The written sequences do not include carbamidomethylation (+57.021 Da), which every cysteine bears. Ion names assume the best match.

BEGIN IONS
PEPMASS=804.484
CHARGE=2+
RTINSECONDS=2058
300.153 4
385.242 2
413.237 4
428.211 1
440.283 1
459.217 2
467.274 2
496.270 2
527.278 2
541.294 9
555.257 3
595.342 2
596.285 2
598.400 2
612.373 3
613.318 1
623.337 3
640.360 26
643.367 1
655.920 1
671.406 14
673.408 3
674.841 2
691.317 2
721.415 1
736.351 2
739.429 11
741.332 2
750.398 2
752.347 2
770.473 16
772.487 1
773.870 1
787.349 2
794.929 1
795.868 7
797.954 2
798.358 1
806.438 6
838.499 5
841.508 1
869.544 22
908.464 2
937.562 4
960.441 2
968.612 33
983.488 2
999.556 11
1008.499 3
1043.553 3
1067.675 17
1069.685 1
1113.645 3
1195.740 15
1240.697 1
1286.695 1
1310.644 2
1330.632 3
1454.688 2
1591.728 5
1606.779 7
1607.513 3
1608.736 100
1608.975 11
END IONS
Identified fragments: y7 671.406, y8 +V 770.473, y9 +V 869.544, y10 +V 968.612, y11 +V 1067.675, y12 +Q 1195.740, b3 +VAE 300.153, b4 +I 413.237, b5 +Q 541.294, b6 +V 640.360, b7 +V 739.429, b8 +V 838.499, b9 +V 937.562, b6-NH3 623.337, b7-H2O 721.415, a4 385.242, internal-IQVV 440.283
Plausible peptides:
1) VAEIQVVVVPVGVTAK | 90%
PTMs: none
Theoretical neutral mass: 1606.9658 Da
Share of listed intensity explained: 45%
Cleavages seen: 7 of 15
Protein match: proline--tRNA ligase (PDIGIT_LOCUS1736, A0A9W4XHH2)
Location: 335-350
Taxon: Periconia digitata
Measured neutral mass: 1606.953 Da

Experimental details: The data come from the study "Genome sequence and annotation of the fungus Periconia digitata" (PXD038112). The sample comes from Periconia digitata. Sample conditions: strain: Y3 (CNCM I-4278); material: mycelium. Cleaved with trypsin. Spectra from timsTOF Pro.